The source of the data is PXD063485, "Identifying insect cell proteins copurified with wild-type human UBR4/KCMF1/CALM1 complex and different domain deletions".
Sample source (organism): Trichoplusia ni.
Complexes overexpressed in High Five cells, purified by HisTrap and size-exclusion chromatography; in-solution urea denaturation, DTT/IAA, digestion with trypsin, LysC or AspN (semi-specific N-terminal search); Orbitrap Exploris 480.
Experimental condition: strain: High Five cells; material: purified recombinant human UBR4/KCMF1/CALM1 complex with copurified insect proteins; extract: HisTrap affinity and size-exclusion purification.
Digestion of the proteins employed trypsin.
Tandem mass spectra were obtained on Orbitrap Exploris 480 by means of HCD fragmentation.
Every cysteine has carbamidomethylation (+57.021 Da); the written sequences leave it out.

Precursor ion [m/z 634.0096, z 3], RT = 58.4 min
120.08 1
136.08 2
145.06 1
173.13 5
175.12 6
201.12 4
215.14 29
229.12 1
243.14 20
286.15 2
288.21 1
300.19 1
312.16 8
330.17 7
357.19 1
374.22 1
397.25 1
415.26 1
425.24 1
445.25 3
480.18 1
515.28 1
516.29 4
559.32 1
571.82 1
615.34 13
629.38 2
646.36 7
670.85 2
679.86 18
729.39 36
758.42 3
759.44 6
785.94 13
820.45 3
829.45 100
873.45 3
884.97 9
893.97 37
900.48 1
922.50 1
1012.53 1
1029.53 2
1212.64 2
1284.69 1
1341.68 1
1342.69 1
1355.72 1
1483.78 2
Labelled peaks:
mz,ion
173.13,int(SI-CO)
175.12,y1
201.12,int(SI)
215.14,a2
229.12,int(VE)
243.14,b2
286.15,y2-NH3
300.19,int(SIV)
312.16,b3-H2O
330.17,b3
357.19,y3-NH3
374.22,y3
425.24,b4-H2O
445.25,y4
515.28,y9++
516.29,y5
571.82,y10++
615.34,y11++
629.38,y6
670.85,y12-H2O++
679.86,y12++
729.39,y13++
758.42,y7
785.94,y14++
820.45,y15-H2O++
829.45,y15++
873.45,y8
884.97,y16-H2O++
893.97,y16++
1012.53,y9-NH3
1212.64,y11-NH3
1341.68,y12-NH3
1342.69,y12-NH3 13C
Candidates, best first:
  IESIVESLRDELAAAQR [99%]
Modifications: none
Chemical formula: C80H138N24O29
Calculated mass: 1899.0062 Da
Precursor mass error: +0.4 ppm
Share of listed intensity explained: 91%
Cleavages seen: 15 of 16
Taxon: Trichoplusia ni